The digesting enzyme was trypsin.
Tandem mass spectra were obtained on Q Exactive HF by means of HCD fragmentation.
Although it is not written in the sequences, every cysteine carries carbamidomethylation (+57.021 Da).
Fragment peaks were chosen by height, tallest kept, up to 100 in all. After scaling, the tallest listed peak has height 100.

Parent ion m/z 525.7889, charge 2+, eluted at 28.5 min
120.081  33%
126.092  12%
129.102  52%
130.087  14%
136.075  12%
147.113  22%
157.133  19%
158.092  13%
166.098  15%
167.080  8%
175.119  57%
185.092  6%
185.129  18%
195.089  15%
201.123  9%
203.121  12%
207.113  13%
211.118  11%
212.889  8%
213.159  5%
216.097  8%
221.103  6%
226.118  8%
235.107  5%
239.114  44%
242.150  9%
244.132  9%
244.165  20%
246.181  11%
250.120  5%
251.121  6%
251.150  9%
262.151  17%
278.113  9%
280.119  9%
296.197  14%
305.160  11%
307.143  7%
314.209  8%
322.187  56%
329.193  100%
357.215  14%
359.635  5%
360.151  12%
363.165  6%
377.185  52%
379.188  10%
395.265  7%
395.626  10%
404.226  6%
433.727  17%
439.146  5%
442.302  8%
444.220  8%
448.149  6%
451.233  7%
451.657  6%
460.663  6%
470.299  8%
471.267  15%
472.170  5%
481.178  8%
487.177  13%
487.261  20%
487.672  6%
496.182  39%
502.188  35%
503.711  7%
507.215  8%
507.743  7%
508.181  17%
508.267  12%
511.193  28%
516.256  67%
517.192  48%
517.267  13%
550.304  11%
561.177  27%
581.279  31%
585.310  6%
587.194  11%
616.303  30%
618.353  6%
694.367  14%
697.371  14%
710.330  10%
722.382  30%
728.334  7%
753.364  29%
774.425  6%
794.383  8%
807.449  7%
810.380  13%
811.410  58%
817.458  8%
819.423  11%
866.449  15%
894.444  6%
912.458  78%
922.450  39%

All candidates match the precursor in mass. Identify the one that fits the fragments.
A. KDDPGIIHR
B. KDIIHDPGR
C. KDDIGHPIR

B. How many b and y ions does each candidate match? 4 for A, 11 for B and 4 for C.

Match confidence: very strong
Assigned peaks:
329.19,y3
175.12,y1
581.28,y5
722.38,b6
694.37,y6
357.22,b3
517.27,parent-NH3(2+)
158.09,y1-NH3
244.13,b2
226.12,b2-H2O
444.22,y4
442.30,a4
470.30,b4
807.45,y7
404.23,y7(2+)